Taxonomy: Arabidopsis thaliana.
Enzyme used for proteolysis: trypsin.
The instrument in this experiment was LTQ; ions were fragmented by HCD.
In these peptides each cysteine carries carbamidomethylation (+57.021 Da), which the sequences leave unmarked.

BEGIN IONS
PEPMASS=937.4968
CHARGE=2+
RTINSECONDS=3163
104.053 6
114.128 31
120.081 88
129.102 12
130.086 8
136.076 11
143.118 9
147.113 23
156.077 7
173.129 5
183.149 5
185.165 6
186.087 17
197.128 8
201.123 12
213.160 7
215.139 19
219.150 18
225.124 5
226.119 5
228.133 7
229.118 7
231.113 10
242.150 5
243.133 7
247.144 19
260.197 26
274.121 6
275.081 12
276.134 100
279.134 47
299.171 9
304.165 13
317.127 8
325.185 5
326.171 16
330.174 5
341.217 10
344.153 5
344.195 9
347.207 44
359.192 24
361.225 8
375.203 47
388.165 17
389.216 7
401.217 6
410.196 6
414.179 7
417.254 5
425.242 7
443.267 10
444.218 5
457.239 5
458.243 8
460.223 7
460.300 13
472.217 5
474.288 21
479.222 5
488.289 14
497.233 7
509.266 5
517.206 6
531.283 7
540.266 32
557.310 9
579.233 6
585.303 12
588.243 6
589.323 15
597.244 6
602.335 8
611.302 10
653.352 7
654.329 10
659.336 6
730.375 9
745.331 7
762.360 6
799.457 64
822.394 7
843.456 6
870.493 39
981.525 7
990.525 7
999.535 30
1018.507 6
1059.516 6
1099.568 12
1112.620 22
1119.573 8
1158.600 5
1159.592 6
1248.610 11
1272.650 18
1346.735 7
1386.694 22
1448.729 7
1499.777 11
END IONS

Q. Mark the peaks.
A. 147.113 (y1 +K) | 260.197 (y2 +I) | 474.288 (y4 +VD) | 589.323 (y5 +D) | 799.457 (y7 +PL) | 870.493 (y8 +A) | 999.535 (y9 +E) | 1112.620 (y10 +L) | 1272.650 (y11 +C) | 1386.694 (y12 +N) | 276.134 (b3 +AGF) | 375.203 (b4 +V) | 488.289 (b5 +L) | 602.335 (b6 +N) | 762.360 (b7 +C) | 129.102 (y1-H2O) | 130.086 (y1-NH3) | 981.525 (y9-H2O) | 585.303 (b6-NH3) | 745.331 (b7-NH3) | 347.207 (a4) | 185.165 (int(VL-CO)) | 201.123 (int(LD-CO)) | 213.160 (int(VL)) | 215.139 (int(LE-CO)) | 219.150 (int(FV-CO)) | 225.124 (int(LE-H2O)) | 228.133 (int(LN)) | 229.118 (int(LD)) | 243.133 (int(LE)) | 247.144 (int(FV)) | 274.121 (int(CL)) | 275.081 (int(NC)) | 304.165 (int(GFV)) | 326.171 (int(PLD)) | 388.165 (int(LNC)) | 425.242 (int(PLDV)) | 517.206 (int(NCLE)) | 540.266 (int(PLDVD)) | 653.352 (int(PLDVDI)) | 120.081 (imm. F)

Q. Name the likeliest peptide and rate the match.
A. AGFVLNCLEAPLDVDIK - highly likely

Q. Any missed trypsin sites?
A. Count: 0.